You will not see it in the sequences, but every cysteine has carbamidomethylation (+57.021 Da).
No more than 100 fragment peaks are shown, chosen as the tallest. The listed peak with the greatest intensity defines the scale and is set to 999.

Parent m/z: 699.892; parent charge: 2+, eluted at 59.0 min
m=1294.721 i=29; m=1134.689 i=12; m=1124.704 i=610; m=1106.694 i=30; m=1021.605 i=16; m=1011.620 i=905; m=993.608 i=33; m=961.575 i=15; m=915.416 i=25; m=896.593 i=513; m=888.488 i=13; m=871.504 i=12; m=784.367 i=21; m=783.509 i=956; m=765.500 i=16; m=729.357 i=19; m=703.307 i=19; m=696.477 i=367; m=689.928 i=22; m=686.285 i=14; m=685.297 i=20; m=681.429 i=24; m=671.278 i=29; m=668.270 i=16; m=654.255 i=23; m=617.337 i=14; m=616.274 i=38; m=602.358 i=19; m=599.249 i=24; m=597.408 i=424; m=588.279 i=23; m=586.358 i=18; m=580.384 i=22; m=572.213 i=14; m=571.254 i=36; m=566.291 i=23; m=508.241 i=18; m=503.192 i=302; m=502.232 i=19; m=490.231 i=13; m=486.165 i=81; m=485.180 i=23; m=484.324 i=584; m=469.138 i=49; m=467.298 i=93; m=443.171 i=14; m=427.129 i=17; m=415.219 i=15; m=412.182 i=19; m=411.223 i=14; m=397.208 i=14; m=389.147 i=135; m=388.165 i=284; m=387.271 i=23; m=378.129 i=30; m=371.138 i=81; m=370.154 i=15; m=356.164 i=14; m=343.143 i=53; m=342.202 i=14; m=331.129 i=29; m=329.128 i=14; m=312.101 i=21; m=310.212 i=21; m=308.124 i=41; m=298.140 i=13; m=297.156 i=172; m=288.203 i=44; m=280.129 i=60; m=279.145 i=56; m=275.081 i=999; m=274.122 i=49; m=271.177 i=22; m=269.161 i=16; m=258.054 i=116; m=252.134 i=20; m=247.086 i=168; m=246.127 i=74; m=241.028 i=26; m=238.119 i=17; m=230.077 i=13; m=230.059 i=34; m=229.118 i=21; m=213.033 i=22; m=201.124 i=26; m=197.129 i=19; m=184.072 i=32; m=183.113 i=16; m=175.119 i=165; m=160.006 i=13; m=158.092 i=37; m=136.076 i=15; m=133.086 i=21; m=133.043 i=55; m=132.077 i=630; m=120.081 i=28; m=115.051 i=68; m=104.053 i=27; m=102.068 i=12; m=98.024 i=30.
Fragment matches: {"175.119": "y1", "288.203": "y2", "387.271": "y3", "484.324": "y4", "597.408": "y5", "696.477": "y6", "783.509": "y7", "896.593": "y8", "1011.620": "y9", "1124.704": "y10", "275.081": "b2", "388.165": "b3", "503.192": "b4", "616.274": "b5", "703.307": "b6", "158.092": "y1-NH3", "271.177": "y2-NH3", "467.298": "y4-NH3", "580.384": "y5-NH3", "765.500": "y7-H2O", "993.608": "y9-H2O", "1106.694": "y10-H2O", "258.054": "b2-NH3", "370.154": "b3-H2O", "371.138": "b3-NH3", "485.180": "b4-H2O", "486.165": "b4-NH3", "599.249": "b5-NH3", "685.297": "b6-H2O", "686.285": "b6-NH3", "784.367": "b7-H2O", "247.086": "a2", "588.279": "a5", "183.113": "int LS-H2O", "197.129": "int PV", "201.124": "int LS", "229.118": "int LD", "246.127": "int CL-CO", "274.122": "int CL", "310.212": "int VLP", "342.202": "int LDL", "389.147": "int CLD", "415.219": "int DLSV", "502.232": "int CLDL", "133.043": "immonium C(cam)"}
Top candidate: NCLDLSVLPVLR
Assignment confidence: 99%
Other possibilities: nothing close
Modified residues: only the fixed ones | Chemical formula: C61H107N17O18S | Intensity explained: 79% | Bonds covered: 10 of 11 | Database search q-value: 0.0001 | Protein match: Carboxysome formation protein (ccmA, P72864) | Residues: 256-267 | Measured neutral mass: 1397.769 Da

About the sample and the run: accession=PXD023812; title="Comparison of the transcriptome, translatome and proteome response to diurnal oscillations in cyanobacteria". Taxonomy: Synechocystis sp. PCC 6803 substr. GT-I. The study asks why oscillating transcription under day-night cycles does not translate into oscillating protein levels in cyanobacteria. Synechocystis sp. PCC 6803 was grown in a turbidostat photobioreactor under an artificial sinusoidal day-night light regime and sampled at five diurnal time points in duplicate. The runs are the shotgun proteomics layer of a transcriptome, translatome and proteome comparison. Conditions of this sample: strain: PCC 6803 substrain GT-I; material: cells; medium: BG-11; setting: turbidostat photobioreactor, artificial day-night light regime, 7% CO2. Proteolysis: trypsin. MS/MS on Q Exactive HF, fragmentation by HCD.